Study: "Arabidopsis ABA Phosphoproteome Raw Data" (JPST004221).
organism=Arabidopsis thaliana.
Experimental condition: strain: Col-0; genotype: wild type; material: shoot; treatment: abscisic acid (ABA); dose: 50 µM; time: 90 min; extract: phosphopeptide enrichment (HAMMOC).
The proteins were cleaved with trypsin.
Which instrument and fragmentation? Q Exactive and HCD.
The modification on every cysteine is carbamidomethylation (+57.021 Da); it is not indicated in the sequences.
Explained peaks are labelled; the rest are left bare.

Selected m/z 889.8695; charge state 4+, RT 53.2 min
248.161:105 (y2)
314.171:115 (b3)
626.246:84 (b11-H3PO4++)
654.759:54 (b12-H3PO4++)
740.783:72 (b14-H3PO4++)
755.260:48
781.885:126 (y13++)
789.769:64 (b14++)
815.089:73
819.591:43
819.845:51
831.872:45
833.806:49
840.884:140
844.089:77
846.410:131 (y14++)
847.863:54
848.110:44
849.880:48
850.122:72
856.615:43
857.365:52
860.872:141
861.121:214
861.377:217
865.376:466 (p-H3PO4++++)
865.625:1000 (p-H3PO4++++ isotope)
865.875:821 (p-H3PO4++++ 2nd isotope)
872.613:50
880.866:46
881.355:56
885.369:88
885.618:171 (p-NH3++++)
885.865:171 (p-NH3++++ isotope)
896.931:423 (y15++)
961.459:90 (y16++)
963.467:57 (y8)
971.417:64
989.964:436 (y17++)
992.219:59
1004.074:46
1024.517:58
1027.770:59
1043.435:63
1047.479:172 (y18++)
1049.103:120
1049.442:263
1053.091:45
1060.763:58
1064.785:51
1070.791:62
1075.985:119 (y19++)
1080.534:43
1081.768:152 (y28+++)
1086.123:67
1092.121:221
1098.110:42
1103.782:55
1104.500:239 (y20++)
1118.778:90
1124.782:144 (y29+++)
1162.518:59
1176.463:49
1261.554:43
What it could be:
- ALES[Phospho]M[Oxidation]M[Oxidation]KDESDGGDGETESQRLDEEEQTVTK 0.55
- ALESM[Oxidation]M[Oxidation]KDES[Phospho]DGGDGETESQRLDEEEQTVTK 0.30